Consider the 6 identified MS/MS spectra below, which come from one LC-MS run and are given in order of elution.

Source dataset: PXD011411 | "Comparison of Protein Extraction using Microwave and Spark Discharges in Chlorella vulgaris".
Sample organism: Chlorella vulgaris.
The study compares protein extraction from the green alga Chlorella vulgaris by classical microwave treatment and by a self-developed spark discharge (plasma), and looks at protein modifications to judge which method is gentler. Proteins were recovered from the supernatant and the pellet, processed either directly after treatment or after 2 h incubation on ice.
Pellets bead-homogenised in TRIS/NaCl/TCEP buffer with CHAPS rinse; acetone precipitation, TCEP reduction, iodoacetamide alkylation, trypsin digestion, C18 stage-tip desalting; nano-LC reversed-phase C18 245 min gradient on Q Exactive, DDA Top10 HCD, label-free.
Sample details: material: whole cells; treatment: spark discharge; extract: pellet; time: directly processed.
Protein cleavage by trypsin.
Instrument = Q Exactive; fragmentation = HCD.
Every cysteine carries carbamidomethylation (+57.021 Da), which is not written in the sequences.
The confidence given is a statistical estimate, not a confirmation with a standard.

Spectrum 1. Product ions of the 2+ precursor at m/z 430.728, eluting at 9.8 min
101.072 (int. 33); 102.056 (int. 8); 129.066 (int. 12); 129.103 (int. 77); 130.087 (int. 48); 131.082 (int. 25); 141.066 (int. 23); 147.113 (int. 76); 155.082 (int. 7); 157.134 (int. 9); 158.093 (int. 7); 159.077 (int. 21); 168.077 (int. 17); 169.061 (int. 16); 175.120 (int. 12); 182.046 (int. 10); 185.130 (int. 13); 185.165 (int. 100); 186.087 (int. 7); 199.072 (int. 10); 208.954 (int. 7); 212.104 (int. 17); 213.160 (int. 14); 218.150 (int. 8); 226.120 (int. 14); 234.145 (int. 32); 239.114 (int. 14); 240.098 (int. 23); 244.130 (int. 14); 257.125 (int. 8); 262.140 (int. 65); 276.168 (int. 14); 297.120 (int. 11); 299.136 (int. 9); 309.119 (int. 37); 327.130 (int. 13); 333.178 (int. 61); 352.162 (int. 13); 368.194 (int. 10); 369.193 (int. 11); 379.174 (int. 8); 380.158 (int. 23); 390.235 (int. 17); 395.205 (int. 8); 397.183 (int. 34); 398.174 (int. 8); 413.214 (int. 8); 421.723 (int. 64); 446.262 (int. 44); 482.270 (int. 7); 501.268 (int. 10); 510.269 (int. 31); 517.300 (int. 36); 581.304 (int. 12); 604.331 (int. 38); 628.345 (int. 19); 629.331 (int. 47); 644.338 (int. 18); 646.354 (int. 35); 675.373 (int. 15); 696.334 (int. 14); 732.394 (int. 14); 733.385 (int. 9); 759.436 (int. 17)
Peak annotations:
147.113	y1+
262.140	y2+
333.178	y3+
446.262	y4+
517.300	y5+
604.331	y6+
675.373	y7+
732.394	y8+
186.087	b2+
257.125	b3+
129.103	y1-H2O+
130.087	y1-NH3+
244.130	y2-H2O+
168.077	b2-H2O+
169.061	b2-NH3+
239.114	b3-H2O+
240.098	b3-NH3+
327.130	b4-NH3+
397.183	b5-H2O+
510.269	b6-H2O+
581.304	b7-H2O+
696.334	b8-H2O+
101.072	a1+
158.093	a2+
421.723	prec-H2O++
129.066	GA internal
131.082	AS-CO internal
141.066	AS-H2O internal
157.134	AL-CO internal
159.077	AS internal
185.130	AL internal
Leading candidate: QGASALADK (99%)
Bonds covered: 8 of 8; Protein match: Antifreeze protein (D9Q98_007846, A0A9D4THN4); Organism: Chlorella vulgaris; Measured neutral mass: 859.441 Da

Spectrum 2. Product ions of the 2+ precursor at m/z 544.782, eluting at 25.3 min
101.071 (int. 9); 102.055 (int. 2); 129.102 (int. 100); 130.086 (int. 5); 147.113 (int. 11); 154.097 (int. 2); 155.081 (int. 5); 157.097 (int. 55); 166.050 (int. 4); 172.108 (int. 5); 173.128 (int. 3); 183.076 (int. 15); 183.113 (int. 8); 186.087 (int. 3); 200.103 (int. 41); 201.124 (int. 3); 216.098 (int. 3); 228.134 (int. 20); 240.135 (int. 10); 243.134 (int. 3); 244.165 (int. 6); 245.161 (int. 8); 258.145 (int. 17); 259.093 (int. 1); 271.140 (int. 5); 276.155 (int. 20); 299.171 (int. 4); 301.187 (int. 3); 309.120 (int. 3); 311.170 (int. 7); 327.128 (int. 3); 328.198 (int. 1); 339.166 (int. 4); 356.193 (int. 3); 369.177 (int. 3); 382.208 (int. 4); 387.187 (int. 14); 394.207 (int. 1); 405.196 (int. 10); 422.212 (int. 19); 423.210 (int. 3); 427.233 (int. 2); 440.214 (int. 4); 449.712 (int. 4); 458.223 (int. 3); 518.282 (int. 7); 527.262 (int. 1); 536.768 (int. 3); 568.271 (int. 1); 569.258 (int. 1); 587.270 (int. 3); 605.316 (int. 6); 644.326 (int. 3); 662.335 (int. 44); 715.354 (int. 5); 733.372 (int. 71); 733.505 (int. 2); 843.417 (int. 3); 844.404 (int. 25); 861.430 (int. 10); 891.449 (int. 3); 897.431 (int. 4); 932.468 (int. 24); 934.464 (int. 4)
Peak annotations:
147.113	y1+
276.155	y2+
405.196	y3+
518.282	y4+
605.316	y5+
662.335	y6+
733.372	y7+
861.430	y8+
932.468	y9+
157.097	b2+
228.134	b3+
356.193	b4+
427.233	b5+
130.086	y1-NH3+
258.145	y2-H2O+
387.187	y3-H2O+
644.326	y6-H2O+
843.417	y8-H2O+
844.404	y8-NH3+
422.212	y8-H2O++
458.223	y9-NH3++
339.166	b4-NH3+
129.102	a2+
328.198	a4+
172.108	AQ-CO internal
173.128	SL-CO internal
183.113	SL-H2O internal
200.103	AQ internal
201.124	SL internal
216.098	AGS internal
243.134	LE internal
259.093	EE internal
271.140	AQA internal
299.171	VAQ internal
101.071	imm. Q
102.055	imm. E
Leading candidate: GVAQAGSLEEK (99%)
Bonds covered: 9 of 10; Protein match: Uncharacterized protein (D9Q98_001403, A0A9D4U1S6); Organism: Chlorella vulgaris; Measured neutral mass: 1087.549 Da

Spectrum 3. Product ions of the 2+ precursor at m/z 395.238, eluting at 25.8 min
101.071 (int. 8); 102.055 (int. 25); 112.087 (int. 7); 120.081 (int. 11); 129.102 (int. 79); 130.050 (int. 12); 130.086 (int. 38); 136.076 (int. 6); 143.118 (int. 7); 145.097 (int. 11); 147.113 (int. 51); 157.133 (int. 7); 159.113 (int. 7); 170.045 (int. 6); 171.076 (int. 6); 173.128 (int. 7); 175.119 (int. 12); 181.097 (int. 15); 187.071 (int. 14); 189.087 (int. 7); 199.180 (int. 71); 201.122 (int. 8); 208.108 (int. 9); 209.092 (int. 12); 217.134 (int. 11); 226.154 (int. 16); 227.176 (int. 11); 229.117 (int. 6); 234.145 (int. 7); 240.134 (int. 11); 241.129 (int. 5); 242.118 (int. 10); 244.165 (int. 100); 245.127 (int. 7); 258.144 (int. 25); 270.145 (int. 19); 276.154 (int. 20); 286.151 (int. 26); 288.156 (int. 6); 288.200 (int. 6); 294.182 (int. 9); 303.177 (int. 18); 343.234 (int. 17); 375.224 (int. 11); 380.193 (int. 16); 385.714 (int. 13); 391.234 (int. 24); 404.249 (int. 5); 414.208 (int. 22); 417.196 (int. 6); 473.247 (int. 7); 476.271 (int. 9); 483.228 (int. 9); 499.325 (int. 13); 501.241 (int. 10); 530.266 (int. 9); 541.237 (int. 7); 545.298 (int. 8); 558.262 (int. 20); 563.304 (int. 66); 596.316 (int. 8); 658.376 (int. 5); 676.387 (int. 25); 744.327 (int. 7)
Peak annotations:
147.113	y1+
276.154	y2+
375.224	y3+
476.271	y4+
563.304	y5+
676.387	y6+
227.176	b2+
129.102	y1-H2O+
130.086	y1-NH3+
258.144	y2-H2O+
545.298	y5-H2O+
658.376	y6-H2O+
199.180	a2+
270.145	STV-H2O internal
288.156	STV internal
417.196	STVE internal
102.055	imm. E
Leading candidate: LLSTVEK (98%)
Bonds covered: 6 of 6; Protein match: Uncharacterized protein (D9Q98_005489, A0A9D4TLX4); Organism: Chlorella vulgaris; Measured neutral mass: 788.461 Da
Likely interfering peptide: REQSGEGVVPK/3 at m/z 395.88, with y2+ 244.165, b2+ 286.151, y3+ 343.234, b3+ 414.208, y5+ 499.325, b4+ 501.241, b5+ 558.262, b7+ 744.327

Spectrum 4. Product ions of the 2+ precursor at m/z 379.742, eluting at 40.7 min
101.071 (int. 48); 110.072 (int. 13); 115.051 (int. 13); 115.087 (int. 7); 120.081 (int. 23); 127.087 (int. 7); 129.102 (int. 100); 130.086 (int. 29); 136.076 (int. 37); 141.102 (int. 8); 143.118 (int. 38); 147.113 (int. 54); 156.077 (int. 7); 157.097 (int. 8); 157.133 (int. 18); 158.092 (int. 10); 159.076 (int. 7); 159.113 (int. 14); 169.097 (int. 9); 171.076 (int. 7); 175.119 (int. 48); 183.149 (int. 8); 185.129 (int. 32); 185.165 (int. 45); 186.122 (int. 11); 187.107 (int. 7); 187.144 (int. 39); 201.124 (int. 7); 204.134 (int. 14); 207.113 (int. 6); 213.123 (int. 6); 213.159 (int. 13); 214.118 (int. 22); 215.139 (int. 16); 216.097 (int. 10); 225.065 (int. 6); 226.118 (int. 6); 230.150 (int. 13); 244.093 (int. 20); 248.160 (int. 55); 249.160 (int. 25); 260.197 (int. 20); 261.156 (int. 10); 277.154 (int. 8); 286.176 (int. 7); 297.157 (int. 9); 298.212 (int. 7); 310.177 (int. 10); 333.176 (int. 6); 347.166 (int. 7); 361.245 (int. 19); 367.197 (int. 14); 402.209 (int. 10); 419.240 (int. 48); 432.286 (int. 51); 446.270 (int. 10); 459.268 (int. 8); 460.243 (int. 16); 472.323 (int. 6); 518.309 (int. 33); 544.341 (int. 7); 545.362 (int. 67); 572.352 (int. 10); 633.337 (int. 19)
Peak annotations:
147.113	y1+
248.160	y2+
361.245	y3+
432.286	y4+
545.362	y5+
115.051	b2+
214.118	b3+
129.102	y1-H2O+
130.086	y1-NH3+
230.150	y2-H2O+
186.122	a3+
286.176	ALT internal
298.212	IAL internal
Leading candidate: GGVIALTK (90%)
Bonds covered: 6 of 7; Protein match: 3-oxoacyl-[acyl-carrier-protein] reductase (D9Q98_007446, A0A9D4YVL8); Organism: Chlorella vulgaris; Measured neutral mass: 757.469 Da

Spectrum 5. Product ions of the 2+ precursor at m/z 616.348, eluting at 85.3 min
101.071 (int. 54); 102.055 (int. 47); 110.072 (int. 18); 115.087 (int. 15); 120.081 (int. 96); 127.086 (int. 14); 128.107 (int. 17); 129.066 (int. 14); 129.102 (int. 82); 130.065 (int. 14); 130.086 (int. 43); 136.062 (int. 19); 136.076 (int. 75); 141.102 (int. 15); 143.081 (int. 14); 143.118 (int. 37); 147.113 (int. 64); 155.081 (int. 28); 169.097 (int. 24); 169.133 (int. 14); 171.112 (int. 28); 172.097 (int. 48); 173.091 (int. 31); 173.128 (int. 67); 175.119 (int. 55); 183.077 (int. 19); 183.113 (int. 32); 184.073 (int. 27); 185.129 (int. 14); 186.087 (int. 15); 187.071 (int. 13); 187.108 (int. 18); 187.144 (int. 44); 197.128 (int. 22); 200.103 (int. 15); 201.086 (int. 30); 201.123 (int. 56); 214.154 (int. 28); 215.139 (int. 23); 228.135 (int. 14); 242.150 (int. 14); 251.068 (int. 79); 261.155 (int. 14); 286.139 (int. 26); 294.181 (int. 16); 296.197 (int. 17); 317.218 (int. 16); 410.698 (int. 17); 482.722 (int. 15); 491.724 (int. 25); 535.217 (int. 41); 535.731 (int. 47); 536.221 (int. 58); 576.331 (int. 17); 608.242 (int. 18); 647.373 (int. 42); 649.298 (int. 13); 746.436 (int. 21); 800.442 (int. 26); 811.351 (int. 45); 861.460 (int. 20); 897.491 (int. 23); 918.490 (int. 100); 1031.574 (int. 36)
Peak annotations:
147.113	y1+
317.218	y3+
576.331	y6+
647.373	y7+
746.436	y8+
861.460	y9+
918.490	y10+
1031.574	y11+
201.123	b2+
129.102	y1-H2O+
130.086	y1-NH3+
183.113	b2-H2O+
296.197	b3-H2O+
173.128	a2+
242.150	AGL internal
286.139	IGD internal
Leading candidate: VTIGDVASTAGLK (99%)
Bonds covered: 8 of 12; Protein match: Iron-sulfur cluster biosynthesis family (D9Q98_009269, A0A9D4TP45); Organism: Chlorella vulgaris; Measured neutral mass: 1230.681 Da

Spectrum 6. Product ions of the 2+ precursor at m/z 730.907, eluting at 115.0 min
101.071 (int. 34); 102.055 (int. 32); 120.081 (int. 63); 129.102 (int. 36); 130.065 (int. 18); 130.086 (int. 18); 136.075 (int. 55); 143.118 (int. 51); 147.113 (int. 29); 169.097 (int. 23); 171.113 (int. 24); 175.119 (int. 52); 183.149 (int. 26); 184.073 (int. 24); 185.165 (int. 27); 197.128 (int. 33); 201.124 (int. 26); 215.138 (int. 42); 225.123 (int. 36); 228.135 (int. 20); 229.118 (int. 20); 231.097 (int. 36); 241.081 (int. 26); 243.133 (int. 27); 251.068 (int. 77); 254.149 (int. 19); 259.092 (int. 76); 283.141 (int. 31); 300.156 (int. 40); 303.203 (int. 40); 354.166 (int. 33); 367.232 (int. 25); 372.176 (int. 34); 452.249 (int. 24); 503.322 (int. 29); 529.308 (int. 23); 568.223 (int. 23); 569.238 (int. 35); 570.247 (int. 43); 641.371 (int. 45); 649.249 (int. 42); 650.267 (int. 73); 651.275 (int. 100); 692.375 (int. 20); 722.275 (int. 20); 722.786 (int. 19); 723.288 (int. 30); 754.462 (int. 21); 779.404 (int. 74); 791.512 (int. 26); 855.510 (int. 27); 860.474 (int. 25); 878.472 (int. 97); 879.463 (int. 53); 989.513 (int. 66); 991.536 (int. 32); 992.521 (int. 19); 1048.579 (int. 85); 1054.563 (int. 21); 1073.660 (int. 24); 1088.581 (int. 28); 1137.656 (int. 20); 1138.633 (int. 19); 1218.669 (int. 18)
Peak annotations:
175.119	y1+
529.308	y5+
692.375	y6+
779.404	y7+
878.472	y8+
1048.579	y10+
243.133	b2+
300.156	b3+
225.123	b2-H2O+
452.249	b5-H2O+
102.055	a1+
215.138	a2+
228.135	GIG internal
136.075	imm. Y
Leading candidate: ELGIGIVSYSPLGR (99%)
Bonds covered: 8 of 13; Measured neutral mass: 1459.799 Da